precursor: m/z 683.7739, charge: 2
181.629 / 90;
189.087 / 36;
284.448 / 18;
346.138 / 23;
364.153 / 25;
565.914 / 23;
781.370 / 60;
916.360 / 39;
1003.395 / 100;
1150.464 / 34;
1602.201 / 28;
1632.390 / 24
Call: DTFSDNFDYDK
Confidence: 0.90
Elemental formula: C60H79N13O24 | Error: -2.1 ppm | Intensity explained: 51% | Bonds covered: 3 of 10 | Measured neutral mass: 1365.533 Da
Ion assignments: 1003.395 = y8, 916.360 = y7, 189.087 = a2, 1150.464 = y9, 364.153 = b3, 346.138 = b3-H2O

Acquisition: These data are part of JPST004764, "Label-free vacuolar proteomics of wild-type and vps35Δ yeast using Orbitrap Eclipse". This sample is of Saccharomyces cerevisiae origin. Sample conditions: strain: BY4741; material: isolated vacuoles; genotype: wild type; time: stationary phase. The digest was prepared with trypsin. Fragmentation by HCD; spectra measured on Orbitrap Eclipse.